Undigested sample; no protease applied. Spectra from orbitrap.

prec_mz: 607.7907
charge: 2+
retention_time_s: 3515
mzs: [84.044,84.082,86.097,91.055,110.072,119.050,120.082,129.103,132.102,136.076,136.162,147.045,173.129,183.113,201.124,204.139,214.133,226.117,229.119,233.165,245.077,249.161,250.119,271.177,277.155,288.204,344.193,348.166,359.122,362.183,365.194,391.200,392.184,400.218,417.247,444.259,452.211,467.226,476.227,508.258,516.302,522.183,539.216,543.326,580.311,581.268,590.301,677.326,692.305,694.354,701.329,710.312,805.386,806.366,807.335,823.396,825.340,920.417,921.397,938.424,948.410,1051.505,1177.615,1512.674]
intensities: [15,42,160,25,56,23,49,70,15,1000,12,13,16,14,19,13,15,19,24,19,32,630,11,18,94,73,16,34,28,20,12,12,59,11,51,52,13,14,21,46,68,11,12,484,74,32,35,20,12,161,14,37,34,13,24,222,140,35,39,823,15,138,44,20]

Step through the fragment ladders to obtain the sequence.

The precursor, m/z 607.7907 with charge state 2+, has neutral mass 1213.567 Da.

y ions, from the C-terminus, starting at water plus a proton (19.018):
y1 132.102: +113.084 = L/I
y2 288.204: +156.102 = R
y3 417.247: +129.043 = E
y4 580.311: +163.064 = Y
y5 694.354: +114.043 = N
y6 823.396: +129.042 = E
y7 938.424: +115.028 = D
y8 1051.505: +113.081 = L/I
Subtract the last y ion from the whole peptide (MH+): 163.07 = Y

With a proton (1.007) as the starting point, the b ladder from the N-terminus reads:
b2 277.155: +276.148 = a gap consistent with L/I + Y
b3 392.184: +115.029 = D

The sequence assigned to this spectrum is YLDENYERI, and its computed mass is 1213.562 Da. The masses do not tell L from I, so that choice is not read from the ladders.

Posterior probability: 99%
Fragment annotation:
immonium Y: 136.076
y7+: 938.424
a2+: 249.161
y6+: 823.396
y5+: 694.354
immonium L/I: 86.097
y8+: 1051.505
b2+: 277.155
y4+: 580.311
y2+: 288.204
b3+: 392.184
y3+: 417.247
y7-NH3+: 921.397
y7-H2O+: 920.417
y6-H2O+: 805.386
internal DE: 245.077
internal DEN: 359.122
internal LD: 229.119
y5-NH3+: 677.326
internal LD-CO: 201.124
y2-NH3+: 271.177
immonium E-H2O: 84.044
y1+: 132.102
y6-NH3+: 806.366
y3-NH3+: 400.218
internal DENY: 522.183